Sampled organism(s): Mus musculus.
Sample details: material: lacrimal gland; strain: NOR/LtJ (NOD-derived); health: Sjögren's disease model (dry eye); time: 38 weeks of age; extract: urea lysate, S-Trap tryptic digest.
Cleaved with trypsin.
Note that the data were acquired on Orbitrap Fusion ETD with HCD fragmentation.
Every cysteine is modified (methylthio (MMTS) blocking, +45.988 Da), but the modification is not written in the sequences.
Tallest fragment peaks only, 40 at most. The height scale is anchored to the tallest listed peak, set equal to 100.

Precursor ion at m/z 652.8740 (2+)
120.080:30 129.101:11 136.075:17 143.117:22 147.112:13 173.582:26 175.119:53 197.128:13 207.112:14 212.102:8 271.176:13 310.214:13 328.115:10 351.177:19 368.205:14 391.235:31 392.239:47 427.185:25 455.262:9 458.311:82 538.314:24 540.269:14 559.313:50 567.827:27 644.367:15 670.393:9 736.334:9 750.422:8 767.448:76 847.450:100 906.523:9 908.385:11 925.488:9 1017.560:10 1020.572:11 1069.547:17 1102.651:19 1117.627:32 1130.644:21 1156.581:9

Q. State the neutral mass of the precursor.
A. 1303.733 Da [(m/z − 1.00728) × 2].

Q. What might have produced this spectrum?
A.
1. AVPNRPPDAVLR | secure

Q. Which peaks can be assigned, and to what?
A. 175.119 = y1 | 458.311 = y4 | 670.393 = y6 | 767.448 = y7 | 567.827 = y10²⁺ | 538.314 = b5 | 847.450 = b8 | 1017.560 = b10 | 1130.644 = b11 | 271.176 = y2-NH3 | 750.422 = y7-NH3 | 906.523 = y8-NH3 | 1020.572 = y9-NH3 | 1117.627 = y10-NH3 | 559.313 = y10-NH3²⁺ | 143.117 = a2 | 1102.651 = a11 | 644.367 = parent-NH3²⁺ | 197.128 = internal VP | 368.205 = internal PNR

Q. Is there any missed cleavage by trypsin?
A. There are none.

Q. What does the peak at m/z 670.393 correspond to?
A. m/z 670.393 represents y6, namely the last 6 residues (PDAVLR), charge 1+.

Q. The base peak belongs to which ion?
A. Peak m/z 847.450 -> b8: the first 8 residues (AVPNRPPD), charge 1+.